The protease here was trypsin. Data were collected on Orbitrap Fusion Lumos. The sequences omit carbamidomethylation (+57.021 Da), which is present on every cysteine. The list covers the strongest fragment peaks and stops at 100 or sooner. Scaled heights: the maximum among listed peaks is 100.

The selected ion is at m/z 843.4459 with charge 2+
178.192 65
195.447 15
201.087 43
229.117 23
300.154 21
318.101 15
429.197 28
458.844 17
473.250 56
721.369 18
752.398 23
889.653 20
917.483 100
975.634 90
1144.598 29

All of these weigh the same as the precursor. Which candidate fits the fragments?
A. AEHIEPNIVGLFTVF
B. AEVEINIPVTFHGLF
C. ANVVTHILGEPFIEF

B; AEVEINIPVTFHGLF. b and y ions matched: 1 for A, 6 for B and 0 for C.

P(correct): 0.99
Annotation:
201.087	b2
229.117	internal-EV
300.154	b3
429.197	b4
473.250	y4
721.369	y6
752.398	b14-NH3^2
917.483	y8